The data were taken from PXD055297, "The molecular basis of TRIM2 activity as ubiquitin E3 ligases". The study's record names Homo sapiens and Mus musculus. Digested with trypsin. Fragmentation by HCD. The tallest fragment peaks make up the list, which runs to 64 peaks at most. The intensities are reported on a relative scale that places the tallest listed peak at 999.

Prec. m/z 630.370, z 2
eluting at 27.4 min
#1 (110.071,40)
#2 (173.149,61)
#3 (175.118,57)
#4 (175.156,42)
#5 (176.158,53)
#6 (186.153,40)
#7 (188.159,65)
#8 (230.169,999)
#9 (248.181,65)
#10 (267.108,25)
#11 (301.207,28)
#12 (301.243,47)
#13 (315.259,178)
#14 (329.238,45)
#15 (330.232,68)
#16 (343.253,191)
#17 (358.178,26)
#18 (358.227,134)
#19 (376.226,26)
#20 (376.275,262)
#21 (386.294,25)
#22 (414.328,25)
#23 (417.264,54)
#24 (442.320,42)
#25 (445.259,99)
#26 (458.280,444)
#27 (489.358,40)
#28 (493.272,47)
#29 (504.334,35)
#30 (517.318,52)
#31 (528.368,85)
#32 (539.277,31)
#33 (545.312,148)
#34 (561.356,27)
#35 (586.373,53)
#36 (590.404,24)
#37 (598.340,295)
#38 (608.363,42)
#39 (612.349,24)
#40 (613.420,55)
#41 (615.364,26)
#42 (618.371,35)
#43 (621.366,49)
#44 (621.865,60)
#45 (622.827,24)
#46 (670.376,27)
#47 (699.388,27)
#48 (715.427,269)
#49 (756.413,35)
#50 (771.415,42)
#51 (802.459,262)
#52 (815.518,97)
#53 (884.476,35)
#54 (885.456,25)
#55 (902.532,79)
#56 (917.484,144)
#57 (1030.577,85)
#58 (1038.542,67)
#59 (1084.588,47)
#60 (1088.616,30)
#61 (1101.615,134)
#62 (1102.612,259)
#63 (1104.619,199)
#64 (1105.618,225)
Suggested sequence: [TMT6plex]-IDSPGGQK[TMT6plex], confident, 99%
Modified residues: a TMT 6/10/11-plex tag on the N-terminus and a TMT 6/10/11-plex tag on K8; Formula: C49[13C]8H96N12[15N]2O17; Matched intensity: 51%; Bonds covered: 7 of 7; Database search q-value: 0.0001; Protein: Latent-transforming growth factor beta-binding protein 1 (Ltbp1, Q8CG19); Observed mass: 1258.725 Da; Residues the ladder does not order: none
Matched peaks:
* 376.275 = y1
* 504.334 = y2
* 561.356 = y3
* 618.371 = y4
* 715.427 = y5
* 802.459 = y6
* 917.484 = y7
* 343.253 = b1
* 458.280 = b2
* 545.312 = b3
* 699.388 = b5
* 756.413 = b6
* 884.476 = b7
* 315.259 = a1
* 517.318 = a3
* 621.366 = parent-H2O^2
* 621.865 = parent-NH3^2
* 230.169 = intact tag